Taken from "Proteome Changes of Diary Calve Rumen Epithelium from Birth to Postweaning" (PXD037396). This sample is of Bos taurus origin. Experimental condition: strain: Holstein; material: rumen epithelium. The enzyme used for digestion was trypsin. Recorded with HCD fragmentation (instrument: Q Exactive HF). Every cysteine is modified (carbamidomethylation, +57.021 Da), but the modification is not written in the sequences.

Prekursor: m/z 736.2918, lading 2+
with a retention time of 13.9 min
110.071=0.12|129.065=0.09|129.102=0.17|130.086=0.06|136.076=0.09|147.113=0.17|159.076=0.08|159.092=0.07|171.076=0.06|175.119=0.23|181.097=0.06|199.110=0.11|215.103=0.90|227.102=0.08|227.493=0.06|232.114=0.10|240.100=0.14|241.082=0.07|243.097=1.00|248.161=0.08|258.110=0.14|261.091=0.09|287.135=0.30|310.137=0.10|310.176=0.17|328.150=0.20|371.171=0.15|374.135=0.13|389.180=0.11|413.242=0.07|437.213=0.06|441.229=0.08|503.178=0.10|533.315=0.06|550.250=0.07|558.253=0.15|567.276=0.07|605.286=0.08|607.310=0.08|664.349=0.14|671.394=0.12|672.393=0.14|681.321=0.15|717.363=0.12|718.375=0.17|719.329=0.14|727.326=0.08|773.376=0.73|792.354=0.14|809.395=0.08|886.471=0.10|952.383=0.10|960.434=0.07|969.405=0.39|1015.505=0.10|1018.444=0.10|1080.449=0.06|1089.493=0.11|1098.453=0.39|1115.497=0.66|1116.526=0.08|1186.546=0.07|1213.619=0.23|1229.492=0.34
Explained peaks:
m/z 147.113: y1 +K
m/z 310.176: y2 +Y
m/z 567.276: y4 +QE
m/z 681.321: y5 +N
m/z 969.405: y7 +CQ
m/z 1098.453: y8 +E
m/z 1229.492: y9 +M
m/z 243.097: b2 +(+26.02)-SE
m/z 374.135: b3 +M
m/z 503.178: b4 +E
m/z 129.102: y1-H2O
m/z 130.086: y1-NH3
m/z 550.250: y4-NH3
m/z 792.354: y6-NH3
m/z 952.383: y7-NH3
m/z 1080.449: y8-H2O
m/z 215.103: a2
m/z 258.110: internal QE
m/z 261.091: internal EM
m/z 136.076: Imm-Y
Match: (+26.02)-SEMECQNQEYK
ID confidence: 80%
Neutral mass: 1470.569 Da